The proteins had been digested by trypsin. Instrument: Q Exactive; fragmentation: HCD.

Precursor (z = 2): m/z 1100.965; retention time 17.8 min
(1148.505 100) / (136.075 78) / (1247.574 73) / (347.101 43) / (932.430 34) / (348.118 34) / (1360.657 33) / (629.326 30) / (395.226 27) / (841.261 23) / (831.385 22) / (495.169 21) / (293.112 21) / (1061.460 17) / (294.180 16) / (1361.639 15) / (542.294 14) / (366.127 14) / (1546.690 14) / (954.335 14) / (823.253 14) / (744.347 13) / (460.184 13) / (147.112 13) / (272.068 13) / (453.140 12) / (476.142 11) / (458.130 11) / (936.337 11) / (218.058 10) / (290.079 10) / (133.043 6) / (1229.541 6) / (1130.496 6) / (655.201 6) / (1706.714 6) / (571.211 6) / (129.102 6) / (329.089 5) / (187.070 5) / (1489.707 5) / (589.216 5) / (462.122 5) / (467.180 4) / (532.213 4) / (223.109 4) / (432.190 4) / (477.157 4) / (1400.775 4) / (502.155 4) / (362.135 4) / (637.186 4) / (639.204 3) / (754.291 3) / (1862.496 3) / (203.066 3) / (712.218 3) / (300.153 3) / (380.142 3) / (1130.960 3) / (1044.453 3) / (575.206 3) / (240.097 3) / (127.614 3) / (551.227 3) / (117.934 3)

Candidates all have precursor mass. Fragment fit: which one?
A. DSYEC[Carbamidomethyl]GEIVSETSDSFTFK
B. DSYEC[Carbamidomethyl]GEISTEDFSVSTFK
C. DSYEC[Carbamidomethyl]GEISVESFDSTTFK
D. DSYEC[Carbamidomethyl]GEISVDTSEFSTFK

The answer is DSYEC[Carbamidomethyl]GEIVSETSDSFTFK, option A. How many b and y ions does each candidate match? 18 for A, 13 for B, 15 for C and 15 for D.

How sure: 99%
Peaks accounted for: {"y1-H2O": 129.102, "C(cam) immonium": 133.043, "Y immonium": 136.075, "y1": 147.112, "int. GE": 187.070, "b2": 203.066, "int. C[Carbamidomethyl]G": 218.058, "int. EC[Carbamidomethyl]-H2O": 272.068, "int. EC[Carbamidomethyl]": 290.079, "int. YE": 293.112, "y2": 294.180, "int. GEI": 300.153, "int. EC[Carbamidomethyl]G-H2O": 329.089, "int. EC[Carbamidomethyl]G": 347.101, "b3-H2O": 348.118, "int. SYE-H2O": 362.135, "b3": 366.127, "int. SYE": 380.142, "y3": 395.226, "int. YEC[Carbamidomethyl]": 453.140, "int. C[Carbamidomethyl]GEI": 460.184, "int. EC[Carbamidomethyl]GE": 476.142, "b4-H2O": 477.157, "b4": 495.169, "y4": 542.294, "y5": 629.326, "b5-H2O": 637.186, "b5": 655.201, "b6": 712.218, "y6": 744.347, "b7-H2O": 823.253, "y7": 831.385, "b7": 841.261, "y8": 932.430, "b8-H2O": 936.337, "y9-NH3": 1044.453, "y10-H2O": 1130.496, "y10": 1148.505, "y11": 1247.574, "y12": 1360.657, "y13": 1489.707}